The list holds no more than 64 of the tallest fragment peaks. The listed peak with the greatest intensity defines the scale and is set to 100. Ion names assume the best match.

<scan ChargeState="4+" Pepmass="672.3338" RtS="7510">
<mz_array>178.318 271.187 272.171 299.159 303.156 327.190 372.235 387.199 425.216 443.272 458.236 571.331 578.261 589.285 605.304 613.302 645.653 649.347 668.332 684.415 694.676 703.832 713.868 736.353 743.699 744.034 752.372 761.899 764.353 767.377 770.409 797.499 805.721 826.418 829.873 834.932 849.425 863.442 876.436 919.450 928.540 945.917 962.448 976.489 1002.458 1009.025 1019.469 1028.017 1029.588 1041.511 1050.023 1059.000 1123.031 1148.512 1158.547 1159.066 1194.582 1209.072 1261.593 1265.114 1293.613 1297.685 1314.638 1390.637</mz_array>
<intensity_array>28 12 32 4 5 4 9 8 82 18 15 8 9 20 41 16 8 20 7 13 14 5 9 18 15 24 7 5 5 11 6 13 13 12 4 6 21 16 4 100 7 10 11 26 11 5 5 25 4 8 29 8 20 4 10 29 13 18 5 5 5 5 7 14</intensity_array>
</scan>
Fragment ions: 272.171 = y2, 387.199 = y3, 458.236 = y4, 605.304 = y5, 303.156 = y5²⁺, 752.372 = y6, 849.425 = y7, 425.216 = y7²⁺, 703.832 = y12²⁺, 589.285 = z5, 736.353 = z6, 962.448 = z8, 1019.469 = z9, 1148.512 = z10, 1261.593 = z11, 1390.637 = z12, 764.353 = z13²⁺, 829.873 = z14²⁺, 945.917 = z16²⁺, 1002.458 = z17²⁺, 1059.000 = z18²⁺, 1123.031 = z19²⁺, 1158.547 = z20²⁺, 1209.072 = z21²⁺, 761.899 = b13²⁺, 826.418 = b14²⁺, 919.450 = b16²⁺, 613.302 = b16³⁺, 645.653 = b17³⁺, 1041.511 = b18²⁺, 694.676 = b18³⁺, 743.699 = b19³⁺, 767.377 = b20³⁺, 805.721 = b21³⁺, 271.187 = c2, 372.235 = c3, 443.272 = c4, 571.331 = c5, 684.415 = c6, 797.499 = c7, 928.540 = c8, 1029.588 = c9, 1297.685 = c11, 649.347 = c11²⁺, 713.868 = c12²⁺, 770.409 = c13²⁺, 834.932 = c14²⁺, 863.442 = c15²⁺, 976.489 = c17²⁺, 1050.023 = c18²⁺, 1159.066 = c20²⁺, 1265.114 = c22²⁺, 578.261 = int. PFFAD, 744.034 = b19³⁺ isotope
Putative IDs:
#1 RPTAQLLMTMHEIEGEPFFADPR | low
#2 RPTAQLLMTMHELEGEPFFADPR | low
Precursor neutral mass: 2685.306 Da

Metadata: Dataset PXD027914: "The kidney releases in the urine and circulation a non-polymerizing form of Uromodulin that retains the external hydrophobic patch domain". Experimental condition: organism: Homo sapiens; method: Orbitrap Fusion Lumos, trypsin digest, EThcD. Digest: trypsin. Fragmentation mode: EThcD.